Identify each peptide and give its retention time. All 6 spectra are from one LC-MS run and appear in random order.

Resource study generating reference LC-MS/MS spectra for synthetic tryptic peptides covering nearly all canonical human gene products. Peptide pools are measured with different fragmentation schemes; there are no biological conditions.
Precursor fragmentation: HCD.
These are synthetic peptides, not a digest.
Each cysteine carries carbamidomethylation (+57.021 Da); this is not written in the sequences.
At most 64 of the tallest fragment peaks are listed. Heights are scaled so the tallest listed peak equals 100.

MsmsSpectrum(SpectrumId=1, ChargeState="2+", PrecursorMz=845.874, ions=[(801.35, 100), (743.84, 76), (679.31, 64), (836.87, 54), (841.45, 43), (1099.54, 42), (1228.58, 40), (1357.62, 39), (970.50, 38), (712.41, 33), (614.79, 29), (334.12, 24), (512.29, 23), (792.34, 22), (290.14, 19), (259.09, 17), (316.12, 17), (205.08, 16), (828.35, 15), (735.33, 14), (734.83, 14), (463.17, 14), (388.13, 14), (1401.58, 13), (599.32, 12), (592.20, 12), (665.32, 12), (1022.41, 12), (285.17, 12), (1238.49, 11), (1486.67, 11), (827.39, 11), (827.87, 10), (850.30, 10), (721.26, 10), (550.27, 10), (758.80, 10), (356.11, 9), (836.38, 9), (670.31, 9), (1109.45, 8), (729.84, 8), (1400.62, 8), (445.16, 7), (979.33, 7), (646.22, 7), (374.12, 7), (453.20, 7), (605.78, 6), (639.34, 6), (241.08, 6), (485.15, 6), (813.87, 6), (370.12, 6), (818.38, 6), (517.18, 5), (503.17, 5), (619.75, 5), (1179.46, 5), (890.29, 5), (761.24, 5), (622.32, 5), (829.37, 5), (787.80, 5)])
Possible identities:
1. RQGGLSLEEEEEEDA - near certain
Peak annotations:
205.08  y2
241.08  internal EE-H2O
259.09  internal EE
285.17  b2
316.12  y3-H2O
334.12  y3
356.11  internal EED-H2O
370.12  internal EEE-H2O
374.12  internal EED
388.13  internal EEE
445.16  y4-H2O
463.17  y4
512.29  b5
517.18  internal EEEE
550.27  b10++
592.20  y5
599.32  b6
605.78  b11-H2O++
614.79  b11++
670.31  b12-H2O++
679.31  b12++
712.41  b7
721.26  y6
734.83  b13-H2O++
735.33  b13-NH3++
743.84  b13++
792.34  b14-H2O++
801.35  b14++
836.87  parent-H2O++
841.45  b8
850.30  y7
970.50  b9
979.33  y8
1099.54  b10
1179.46  y10
1228.58  b11
1357.62  b12
1486.67  b13
Elution time: 30.6 minutes

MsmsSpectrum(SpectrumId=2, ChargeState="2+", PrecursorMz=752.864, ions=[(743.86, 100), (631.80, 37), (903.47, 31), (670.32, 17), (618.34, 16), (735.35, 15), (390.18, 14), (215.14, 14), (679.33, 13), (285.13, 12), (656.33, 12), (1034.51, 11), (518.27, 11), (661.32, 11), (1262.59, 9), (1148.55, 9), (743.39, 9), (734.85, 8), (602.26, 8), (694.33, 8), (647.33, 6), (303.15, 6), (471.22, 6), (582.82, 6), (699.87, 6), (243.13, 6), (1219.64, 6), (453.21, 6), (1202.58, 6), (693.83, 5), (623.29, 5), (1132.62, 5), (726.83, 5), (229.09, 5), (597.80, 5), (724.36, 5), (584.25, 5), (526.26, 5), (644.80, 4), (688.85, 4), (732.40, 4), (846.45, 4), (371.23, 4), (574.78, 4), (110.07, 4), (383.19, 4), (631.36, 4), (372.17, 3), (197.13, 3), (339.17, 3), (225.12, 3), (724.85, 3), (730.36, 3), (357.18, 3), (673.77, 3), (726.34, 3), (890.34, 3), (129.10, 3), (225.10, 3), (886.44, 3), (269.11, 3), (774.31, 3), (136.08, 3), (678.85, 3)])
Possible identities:
1. EINNMGNTLKSHF - near certain
Peak annotations:
110.07  H immonium
215.14  a2
225.10  internal SH
225.12  b2-H2O
229.09  internal NN
243.13  b2
285.13  y2-H2O
303.15  y2
339.17  b3-H2O
357.18  b3
372.17  y3-H2O
390.18  y3
453.21  b4-H2O
471.22  b4
518.27  y4
574.78  y10++
584.25  b5-H2O
602.26  b5
623.29  y11-NH3++
631.36  y5
631.80  y11++
661.32  b12-H2O++
670.32  b12++
732.40  y6
743.86  parent-H2O++
846.45  y7
886.44  y8-NH3
903.47  y8
1034.51  y9
1148.55  y10
1202.58  b11
1262.59  y11
Elution time: 33.4 minutes

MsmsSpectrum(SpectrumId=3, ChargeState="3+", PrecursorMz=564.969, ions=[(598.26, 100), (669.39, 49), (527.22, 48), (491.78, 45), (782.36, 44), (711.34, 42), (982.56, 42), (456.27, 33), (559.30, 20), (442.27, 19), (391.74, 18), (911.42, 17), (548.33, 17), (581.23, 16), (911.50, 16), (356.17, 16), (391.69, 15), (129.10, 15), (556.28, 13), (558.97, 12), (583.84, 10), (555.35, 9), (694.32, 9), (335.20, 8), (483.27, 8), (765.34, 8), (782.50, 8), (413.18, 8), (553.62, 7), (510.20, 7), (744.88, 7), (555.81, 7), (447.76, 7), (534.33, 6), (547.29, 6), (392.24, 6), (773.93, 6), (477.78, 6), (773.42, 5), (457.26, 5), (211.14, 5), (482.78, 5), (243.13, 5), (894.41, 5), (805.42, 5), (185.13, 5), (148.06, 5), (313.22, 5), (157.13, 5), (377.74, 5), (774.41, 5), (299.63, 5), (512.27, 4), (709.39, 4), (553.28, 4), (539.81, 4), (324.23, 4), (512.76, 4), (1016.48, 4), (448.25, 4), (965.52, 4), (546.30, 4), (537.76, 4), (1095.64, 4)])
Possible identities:
1. KIAELNLEALANHQE - near certain
Peak annotations:
148.06  y1
157.13  internal IA-CO
185.13  internal IA
243.13  internal EL
299.63  y5++
313.22  b3
335.20  b6++
356.17  y6++
391.69  y7++
391.74  b7++
413.18  y3
442.27  b4
456.27  b8++
482.78  b9-H2O++
483.27  b9-NH3++
491.78  b9++
510.20  y4-NH3
512.76  y9++
527.22  y4
539.81  b10-NH3++
548.33  b10++
555.35  b5
558.97  parent-H2O+++
559.30  parent-NH3+++
581.23  y5-NH3
583.84  b11++
598.26  y5
669.39  b6
694.32  y6-NH3
709.39  b13++
711.34  y6
765.34  y7-NH3
773.42  b14++
773.93  b14++ M+1
911.42  y8
965.52  b9-NH3
982.56  b9
1095.64  b10
Elution time: 38.2 minutes

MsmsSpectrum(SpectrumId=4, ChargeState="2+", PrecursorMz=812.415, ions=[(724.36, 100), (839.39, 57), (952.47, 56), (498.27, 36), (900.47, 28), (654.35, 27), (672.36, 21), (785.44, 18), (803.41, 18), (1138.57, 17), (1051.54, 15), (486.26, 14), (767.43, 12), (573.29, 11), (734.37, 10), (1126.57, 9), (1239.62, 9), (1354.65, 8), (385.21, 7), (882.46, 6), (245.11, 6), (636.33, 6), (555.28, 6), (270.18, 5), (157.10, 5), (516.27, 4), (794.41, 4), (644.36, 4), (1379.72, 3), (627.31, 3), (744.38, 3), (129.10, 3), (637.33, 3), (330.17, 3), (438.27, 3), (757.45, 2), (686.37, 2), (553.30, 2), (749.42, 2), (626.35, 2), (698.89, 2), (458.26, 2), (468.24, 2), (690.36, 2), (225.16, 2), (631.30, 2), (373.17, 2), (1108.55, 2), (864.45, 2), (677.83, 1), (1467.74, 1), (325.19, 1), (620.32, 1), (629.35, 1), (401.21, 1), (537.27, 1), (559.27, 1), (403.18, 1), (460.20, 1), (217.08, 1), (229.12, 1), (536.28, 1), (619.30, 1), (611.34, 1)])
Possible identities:
1. GVLDTSVLDPEPRPE - near certain
Peak annotations:
129.10  a2
157.10  b2
217.08  internal DT
229.12  internal LD
245.11  y2
270.18  b3
330.17  internal LDT
385.21  b4
403.18  internal DTSV
458.26  a5
468.24  b5-H2O
486.26  b5
498.27  y4
555.28  b6-H2O
573.29  b6
620.32  y11++
627.31  y5
644.36  a7
654.35  b7-H2O
672.36  b7
677.83  y12++
690.36  b13++
724.36  y6
734.37  y13++
757.45  a8
767.43  b8-H2O
785.44  b8
803.41  parent-H2O++
839.39  y7
882.46  b9-H2O
900.47  b9
952.47  y8
1051.54  y9
1108.55  b11-H2O
1126.57  b11
1138.57  y10
1239.62  y11
1354.65  y12
1379.72  b13
1467.74  y13
Elution time: 41.8 minutes

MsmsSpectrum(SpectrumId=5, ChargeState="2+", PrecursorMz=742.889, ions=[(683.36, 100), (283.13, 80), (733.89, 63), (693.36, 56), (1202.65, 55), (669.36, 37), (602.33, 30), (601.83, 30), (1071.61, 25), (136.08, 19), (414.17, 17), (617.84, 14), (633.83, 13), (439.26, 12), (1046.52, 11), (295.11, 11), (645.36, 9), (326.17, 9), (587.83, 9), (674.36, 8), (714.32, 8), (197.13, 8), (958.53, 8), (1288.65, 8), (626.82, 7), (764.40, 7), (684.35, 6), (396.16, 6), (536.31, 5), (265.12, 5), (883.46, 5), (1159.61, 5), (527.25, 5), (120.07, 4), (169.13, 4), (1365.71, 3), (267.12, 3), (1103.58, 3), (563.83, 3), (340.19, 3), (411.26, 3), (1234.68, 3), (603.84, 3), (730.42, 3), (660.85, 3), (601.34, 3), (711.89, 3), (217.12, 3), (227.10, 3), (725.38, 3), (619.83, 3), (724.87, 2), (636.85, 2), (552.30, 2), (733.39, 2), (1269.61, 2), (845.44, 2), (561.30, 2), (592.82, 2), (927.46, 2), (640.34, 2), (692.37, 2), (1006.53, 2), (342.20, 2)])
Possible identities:
1. VPELYKDLLMYT - near certain
Peak annotations:
120.07  y1
136.08  Y immonium
169.13  a2
197.13  b2
227.10  internal PE
265.12  y2-H2O
267.12  internal MY-CO
283.13  y2
295.11  internal MY
326.17  b3
340.19  internal PEL
342.20  internal DLL
396.16  y3-H2O
411.26  a4
414.17  y3
439.26  b4
527.25  y4
536.31  b9++
592.82  b10-H2O++
601.83  b10++
602.33  b10++ M+1
640.34  y5
674.36  b11-H2O++
683.36  b11++
684.35  y11-H2O++
693.36  y11++
730.42  b6
733.89  parent-H2O++
845.44  b7
883.46  y7
958.53  b8
1046.52  y8
1071.61  b9
1159.61  y9
1202.65  b10
1288.65  y10
1365.71  b11
Elution time: 54.9 minutes

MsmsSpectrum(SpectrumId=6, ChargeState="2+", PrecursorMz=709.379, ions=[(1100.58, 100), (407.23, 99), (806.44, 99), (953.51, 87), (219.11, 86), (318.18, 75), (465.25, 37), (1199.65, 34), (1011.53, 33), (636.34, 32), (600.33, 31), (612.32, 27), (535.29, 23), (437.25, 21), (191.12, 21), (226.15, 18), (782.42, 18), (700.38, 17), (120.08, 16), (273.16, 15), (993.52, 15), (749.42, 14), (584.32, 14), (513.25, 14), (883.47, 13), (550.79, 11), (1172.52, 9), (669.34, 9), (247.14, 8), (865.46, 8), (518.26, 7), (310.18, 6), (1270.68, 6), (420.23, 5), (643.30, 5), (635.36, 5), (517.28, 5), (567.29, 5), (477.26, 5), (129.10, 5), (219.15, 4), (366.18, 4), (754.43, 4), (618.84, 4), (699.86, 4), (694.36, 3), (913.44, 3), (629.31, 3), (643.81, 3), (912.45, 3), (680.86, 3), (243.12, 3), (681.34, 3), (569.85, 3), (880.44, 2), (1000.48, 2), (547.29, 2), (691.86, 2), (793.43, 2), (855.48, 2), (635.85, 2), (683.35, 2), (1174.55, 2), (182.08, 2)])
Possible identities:
1. FAVFFGLTQPKY - near certain
Peak annotations:
120.08  F immonium
182.08  y1
191.12  a2
219.11  b2
226.15  internal PK
247.14  internal VF
310.18  y2
318.18  b3
407.23  y3
437.25  a4
465.25  b4
477.26  y8++
517.28  y4-H2O
518.26  y4-NH3
535.29  y4
550.79  y9++
584.32  a5
600.33  y10++
612.32  b5
618.84  b11++
635.85  y11++
636.34  y5
669.34  b6
700.38  parent-H2O++
749.42  y6
754.43  a7
782.42  b7
806.44  y7
855.48  a8
865.46  b8-H2O
883.47  b8
953.51  y8
993.52  b9-H2O
1011.53  b9
1100.58  y9
1199.65  y10
1270.68  y11
Elution time: 53.6 minutes